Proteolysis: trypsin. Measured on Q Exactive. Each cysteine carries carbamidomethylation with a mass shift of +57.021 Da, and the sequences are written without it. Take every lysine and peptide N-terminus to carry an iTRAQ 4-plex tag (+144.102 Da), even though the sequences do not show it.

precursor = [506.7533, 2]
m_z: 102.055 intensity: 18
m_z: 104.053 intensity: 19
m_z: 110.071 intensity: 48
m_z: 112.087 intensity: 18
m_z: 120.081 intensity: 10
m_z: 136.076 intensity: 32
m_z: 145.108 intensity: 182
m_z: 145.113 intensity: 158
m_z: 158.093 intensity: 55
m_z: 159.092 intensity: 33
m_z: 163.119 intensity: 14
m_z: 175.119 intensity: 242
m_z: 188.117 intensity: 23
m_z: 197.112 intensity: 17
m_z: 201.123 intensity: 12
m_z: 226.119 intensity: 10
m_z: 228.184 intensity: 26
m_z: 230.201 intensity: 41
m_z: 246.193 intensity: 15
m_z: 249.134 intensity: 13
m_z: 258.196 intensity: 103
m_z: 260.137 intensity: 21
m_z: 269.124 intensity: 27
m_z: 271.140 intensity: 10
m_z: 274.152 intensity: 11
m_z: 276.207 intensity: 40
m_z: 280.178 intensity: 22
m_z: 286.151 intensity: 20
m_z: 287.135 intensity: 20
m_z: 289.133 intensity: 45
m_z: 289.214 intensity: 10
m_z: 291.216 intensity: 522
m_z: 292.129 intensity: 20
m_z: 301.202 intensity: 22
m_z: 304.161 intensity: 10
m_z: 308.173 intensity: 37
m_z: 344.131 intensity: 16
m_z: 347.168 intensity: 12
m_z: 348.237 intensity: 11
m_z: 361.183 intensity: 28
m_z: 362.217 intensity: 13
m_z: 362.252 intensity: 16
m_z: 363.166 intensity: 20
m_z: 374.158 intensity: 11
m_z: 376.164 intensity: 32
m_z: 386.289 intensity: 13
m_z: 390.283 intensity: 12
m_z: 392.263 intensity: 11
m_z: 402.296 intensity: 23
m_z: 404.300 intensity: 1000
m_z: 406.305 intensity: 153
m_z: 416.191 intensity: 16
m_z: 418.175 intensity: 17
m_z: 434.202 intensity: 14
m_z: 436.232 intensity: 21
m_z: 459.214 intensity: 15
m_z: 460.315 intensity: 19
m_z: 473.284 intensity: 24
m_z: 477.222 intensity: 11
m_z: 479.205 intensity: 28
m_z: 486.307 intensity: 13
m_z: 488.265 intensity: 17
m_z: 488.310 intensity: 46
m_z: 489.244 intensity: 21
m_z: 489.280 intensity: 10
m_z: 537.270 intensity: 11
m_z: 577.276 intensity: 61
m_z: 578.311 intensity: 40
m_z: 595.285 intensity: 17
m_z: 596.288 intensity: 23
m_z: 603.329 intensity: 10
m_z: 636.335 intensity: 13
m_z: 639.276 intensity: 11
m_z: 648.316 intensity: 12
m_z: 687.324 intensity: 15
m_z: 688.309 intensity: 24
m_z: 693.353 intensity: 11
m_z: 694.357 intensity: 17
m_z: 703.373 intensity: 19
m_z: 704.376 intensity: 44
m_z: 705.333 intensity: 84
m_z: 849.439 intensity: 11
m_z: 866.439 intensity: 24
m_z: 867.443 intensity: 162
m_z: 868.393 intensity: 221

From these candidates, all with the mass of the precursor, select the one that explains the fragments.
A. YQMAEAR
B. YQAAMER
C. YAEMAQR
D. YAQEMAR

Answer: B

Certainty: probable, 95%
Fragment annotation:
102.06 E immonium
104.05 M immonium
112.09 R-NH3 immonium
136.08 Y immonium
145.11 whole tag
158.09 y1-NH3
175.12 y1
280.18 a1
286.15 y2-H2O
287.14 y2-NH3
304.16 y2
308.17 b1
418.18 y3-NH3
436.23 b2
577.28 y5
578.31 b4
687.32 y6-H2O
688.31 y6-NH3
705.33 y6